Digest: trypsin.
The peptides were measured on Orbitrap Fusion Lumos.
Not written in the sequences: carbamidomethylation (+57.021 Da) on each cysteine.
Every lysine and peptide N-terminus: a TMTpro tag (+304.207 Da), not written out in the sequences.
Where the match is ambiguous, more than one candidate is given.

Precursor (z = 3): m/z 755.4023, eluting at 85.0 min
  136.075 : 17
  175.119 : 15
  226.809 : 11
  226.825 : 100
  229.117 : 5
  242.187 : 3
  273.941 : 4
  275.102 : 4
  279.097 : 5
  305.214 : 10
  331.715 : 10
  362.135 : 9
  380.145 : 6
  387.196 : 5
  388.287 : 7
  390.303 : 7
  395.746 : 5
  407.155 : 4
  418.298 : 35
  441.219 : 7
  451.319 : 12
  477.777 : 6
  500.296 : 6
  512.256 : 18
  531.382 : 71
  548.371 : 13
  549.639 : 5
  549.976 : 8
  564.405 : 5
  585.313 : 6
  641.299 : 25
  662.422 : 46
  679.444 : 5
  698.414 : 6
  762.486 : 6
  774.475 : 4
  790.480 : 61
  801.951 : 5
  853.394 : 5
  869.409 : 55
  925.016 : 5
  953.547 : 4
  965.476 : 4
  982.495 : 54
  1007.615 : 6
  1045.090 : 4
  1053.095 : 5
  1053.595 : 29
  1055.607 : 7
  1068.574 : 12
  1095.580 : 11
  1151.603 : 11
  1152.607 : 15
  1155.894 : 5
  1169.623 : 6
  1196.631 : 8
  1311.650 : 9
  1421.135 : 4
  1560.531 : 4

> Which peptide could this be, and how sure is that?
LLMQYDTIIIDEAHER
Match confidence: very high

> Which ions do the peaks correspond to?
b2+ (531.382) | b4+ (790.480) | y7+ (869.409) | y8+ (982.495) | b3+ (662.422) | b1+ (418.298) | y5+ (641.299) | y4+ (512.256) | Y immonium (136.075) | b7-H2O+ iso1 (1152.607) | y1+ (175.119) | b6+ (1068.574) | y9+ (1095.580) | b7-H2O+ (1151.603) | cleaved tag (305.214) | int(YDT-H2O) (362.135) | y11+ (1311.650) | y10+ (1196.631) | y3+ (441.219) | a1+ (390.303) | b7+ (1169.623) | a4+ (762.486) | int(YDT) (380.145) | int(YD) (279.097) | int(ID) (229.117) | b5+ (953.547) | y8-NH3+ (965.476) | int(QYD) (407.155)

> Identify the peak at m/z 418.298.
Ion b1+ is the peak at m/z 418.298: the first residue (L), charge 1+.